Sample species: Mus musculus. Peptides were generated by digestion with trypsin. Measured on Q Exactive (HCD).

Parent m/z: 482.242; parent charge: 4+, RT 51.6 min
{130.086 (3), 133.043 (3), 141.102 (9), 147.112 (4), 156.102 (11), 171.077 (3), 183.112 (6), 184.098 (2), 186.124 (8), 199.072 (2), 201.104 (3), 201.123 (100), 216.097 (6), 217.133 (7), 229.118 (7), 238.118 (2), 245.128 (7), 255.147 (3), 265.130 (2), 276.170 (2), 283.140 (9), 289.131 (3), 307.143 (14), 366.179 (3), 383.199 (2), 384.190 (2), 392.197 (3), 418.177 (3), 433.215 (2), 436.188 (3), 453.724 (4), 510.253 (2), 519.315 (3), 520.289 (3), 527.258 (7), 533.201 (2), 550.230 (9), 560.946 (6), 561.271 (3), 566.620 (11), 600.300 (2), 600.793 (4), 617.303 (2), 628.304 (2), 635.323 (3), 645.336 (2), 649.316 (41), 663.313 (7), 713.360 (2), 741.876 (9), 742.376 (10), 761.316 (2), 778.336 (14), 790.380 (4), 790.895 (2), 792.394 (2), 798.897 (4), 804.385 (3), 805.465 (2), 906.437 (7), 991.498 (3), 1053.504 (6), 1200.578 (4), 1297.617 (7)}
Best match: DITNGKPFFKDINEC[+57.0215]K (99%)
Formula: C85H132N22O27S; Monoisotopic mass: 1924.9353 Da; Share of listed intensity explained: 78%; Source protein: Fibrillin-1 (Fbn1, Q61554); Position in protein: 1020-1035; Protein's organism: Mus musculus
Marked peaks:
201.12 a2
649.32 y10++
307.14 y2
778.34 y6
566.62 y14+++
742.38 y12++ 13C
741.88 y12++
550.23 y4
186.12 internal GK
1297.62 y10
229.12 b2
527.26 y8++
217.13 internal PF-CO
245.13 internal PF
663.31 y5
906.44 y7
1053.50 y8
216.10 internal TN
798.90 y13++
600.79 y9++
147.11 y1
790.38 y13-NH3++
1200.58 y9
453.72 y7++
130.09 y1-NH3
520.29 internal KPFF
392.20 internal PFF
289.13 y2-H2O
418.18 y3-H2O
133.04 immonium C(cam)
436.19 y3
635.32 internal PFFKD
276.17 internal FK
433.22 y10+++
761.32 y6-NH3
533.20 y4-NH3
713.36 y11++